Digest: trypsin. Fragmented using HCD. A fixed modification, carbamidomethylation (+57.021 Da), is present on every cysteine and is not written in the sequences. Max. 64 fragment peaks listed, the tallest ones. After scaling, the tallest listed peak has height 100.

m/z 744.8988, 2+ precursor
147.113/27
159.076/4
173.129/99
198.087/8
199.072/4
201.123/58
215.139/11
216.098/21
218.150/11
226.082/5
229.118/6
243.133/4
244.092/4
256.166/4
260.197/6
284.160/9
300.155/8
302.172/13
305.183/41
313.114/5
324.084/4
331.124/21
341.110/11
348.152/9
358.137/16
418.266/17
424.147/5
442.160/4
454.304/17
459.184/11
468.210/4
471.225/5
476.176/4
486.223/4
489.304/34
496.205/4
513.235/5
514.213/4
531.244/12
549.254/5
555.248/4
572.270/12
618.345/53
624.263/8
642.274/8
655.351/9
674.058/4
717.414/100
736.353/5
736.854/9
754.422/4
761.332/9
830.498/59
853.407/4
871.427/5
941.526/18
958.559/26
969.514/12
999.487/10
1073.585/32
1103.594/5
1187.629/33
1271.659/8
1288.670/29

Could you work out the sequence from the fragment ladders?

For precursor m/z 744.8988 and charge 2+: neutral mass 1487.783 Da.

From the C-terminus, the y series, with water plus one proton (19.018) as its origin:
y1 147.113: +128.095 = K
y2 218.150: +71.037 = A
y3 305.183: +87.033 = S
y4 418.266: +113.083 = L/I
y5 489.304: +71.038 = A
y6 618.345: +129.041 = E
y7 717.414: +99.069 = V
y8 830.498: +113.084 = L/I
y9 958.559: +128.061 = Q
y10 1073.585: +115.026 = D
y11 1187.629: +114.044 = N
y12 1288.670: +101.041 = T
Going from the last y ion to the whole peptide (MH+): 200.12 = possibly L/I + S, or T + V

b ions: N-terminus first, starting mass one proton (1.007):
b2 201.123: +200.116 = possibly L/I + S, or T + V
b3 302.172: +101.049 = T
b5 531.244: +229.072 = possibly D + N
b? 1271.659: +740.415 = an unassigned stretch
MH+ minus water minus the last b ion: 199.12 = possibly A + K

What the steps support is (200.116 Da)TNDQLVEALSAK; they leave the rest open. Mass does not tell L from I, so L stands for either.

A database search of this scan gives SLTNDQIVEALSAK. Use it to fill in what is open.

200.116 = SL (calculated 200.116)
Its calculated mass is 1487.783 Da, and the precursor gives 1487.783.

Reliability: very strong
Matched peaks:
  147.11 y(1)
  218.15 y(2)
  305.18 y(3)
  418.27 y(4)
  489.30 y(5)
  618.35 y(6)
  717.41 y(7)
  830.50 y(8)
  958.56 y(9)
  1073.59 y(10)
  1187.63 y(11)
  1288.67 y(12)
  201.12 b(2)
  302.17 b(3)
  531.24 b(5)
  1271.66 b(12)
  941.53 y(9)-NH3
  284.16 b(3)-H2O
  513.24 b(5)-H2O
  514.21 b(5)-NH3
  642.27 b(6)-NH3
  173.13 a(2)
  159.08 int(SA)
  198.09 int(TN-H2O)
  215.14 int(LT)
  216.10 int(TN)
  229.12 int(VE)
  244.09 int(DQ)
  300.16 int(VEA)
  313.11 int(TND-H2O)
  331.12 int(TND)
  358.14 int(NDQ)
  459.18 int(TNDQ)